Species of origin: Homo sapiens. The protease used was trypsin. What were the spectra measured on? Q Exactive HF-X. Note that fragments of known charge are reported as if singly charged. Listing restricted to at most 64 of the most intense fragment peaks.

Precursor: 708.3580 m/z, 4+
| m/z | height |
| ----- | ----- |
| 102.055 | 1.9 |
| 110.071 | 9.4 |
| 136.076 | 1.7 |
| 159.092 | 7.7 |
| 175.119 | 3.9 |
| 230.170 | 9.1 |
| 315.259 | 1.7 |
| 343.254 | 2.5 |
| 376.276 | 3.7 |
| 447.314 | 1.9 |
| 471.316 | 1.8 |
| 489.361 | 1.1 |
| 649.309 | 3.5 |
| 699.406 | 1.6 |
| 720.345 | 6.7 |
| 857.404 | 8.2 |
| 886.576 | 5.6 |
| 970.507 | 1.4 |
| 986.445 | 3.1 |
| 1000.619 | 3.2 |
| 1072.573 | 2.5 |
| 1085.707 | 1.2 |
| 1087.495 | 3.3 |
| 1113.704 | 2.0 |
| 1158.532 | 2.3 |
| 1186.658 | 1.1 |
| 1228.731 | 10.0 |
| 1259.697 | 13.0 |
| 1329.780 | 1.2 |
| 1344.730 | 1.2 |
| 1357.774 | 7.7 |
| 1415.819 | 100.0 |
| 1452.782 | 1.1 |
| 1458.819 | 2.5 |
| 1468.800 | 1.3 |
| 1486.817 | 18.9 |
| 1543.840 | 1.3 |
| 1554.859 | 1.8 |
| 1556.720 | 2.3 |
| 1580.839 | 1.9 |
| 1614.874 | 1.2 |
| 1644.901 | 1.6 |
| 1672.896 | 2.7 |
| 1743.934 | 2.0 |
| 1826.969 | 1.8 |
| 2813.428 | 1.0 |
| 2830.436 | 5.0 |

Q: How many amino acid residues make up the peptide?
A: It contains 20 residues.

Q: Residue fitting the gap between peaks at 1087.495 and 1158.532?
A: A gap of 71.037 fits alanine (A), residue mass 71.037.

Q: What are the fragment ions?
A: 175.119 y1 +R, 649.309 y5, 720.345 y6 +A, 857.404 y7 +H, 986.445 y8 +E, 1087.495 y9 +T, 1158.532 y10 +A, 886.576 b4, 1000.619 b5 +N, 1113.704 b6 +L, 1228.731 b7 +D, 1357.774 b8 +E, 1486.817 b9 +E, 1672.896 b10 +W, 1743.934 b11 +A, 1468.800 b9-H2O, 1826.969 b12-H2O, 1085.707 a6, 1329.780 a8, 1458.819 a9, 1644.901 a10, 2830.436 prec, 102.055 imm. E, 110.071 imm. H, 159.092 imm. W, 230.170 intact tag

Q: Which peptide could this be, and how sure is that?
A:
#1 (+229.16)-AK(+229.16)LDNLDEEWATEHAC(+57.02)QVSR, probability 0.99

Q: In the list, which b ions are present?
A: b4, b5, b6, b7, b8, b9, b10 and b11.

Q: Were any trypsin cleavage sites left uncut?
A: 1 missed: after K2.